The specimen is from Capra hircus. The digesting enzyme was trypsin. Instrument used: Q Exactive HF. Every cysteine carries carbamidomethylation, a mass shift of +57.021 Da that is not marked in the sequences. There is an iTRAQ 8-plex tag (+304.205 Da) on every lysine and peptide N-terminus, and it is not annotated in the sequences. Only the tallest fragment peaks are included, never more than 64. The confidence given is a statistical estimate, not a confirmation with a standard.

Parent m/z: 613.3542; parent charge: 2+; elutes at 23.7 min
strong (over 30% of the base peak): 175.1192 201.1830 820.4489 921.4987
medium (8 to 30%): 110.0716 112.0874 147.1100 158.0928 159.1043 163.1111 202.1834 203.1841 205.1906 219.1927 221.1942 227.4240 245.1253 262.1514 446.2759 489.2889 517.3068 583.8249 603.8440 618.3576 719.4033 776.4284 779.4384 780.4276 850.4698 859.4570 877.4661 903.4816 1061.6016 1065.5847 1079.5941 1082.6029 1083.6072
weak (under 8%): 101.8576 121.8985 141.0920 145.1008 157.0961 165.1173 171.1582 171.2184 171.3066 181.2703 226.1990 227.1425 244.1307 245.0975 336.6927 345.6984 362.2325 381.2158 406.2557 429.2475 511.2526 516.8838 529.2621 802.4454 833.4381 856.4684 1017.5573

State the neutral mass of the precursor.
The expression (m/z − 1.00728) × 2 evaluates to 1224.694 Da.

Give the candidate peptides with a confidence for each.
1. TTTTAAISR, high, 99%

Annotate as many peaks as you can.
175.1192 y1; 262.1514 y2; 446.2759 y4; 517.3068 y5; 618.3576 y6; 719.4033 y7; 820.4489 y8; 406.2557 b1; 780.4276 b5; 158.0928 y1-NH3; 245.1253 y2-NH3; 429.2475 y4-NH3; 802.4454 y8-H2O; 489.2889 b2-H2O; 244.1307 TAA internal; 112.0874 immonium R-NH3

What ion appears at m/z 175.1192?
The peak at m/z 175.1192 is the ion y1, which here means the last residue (R), charge 1+.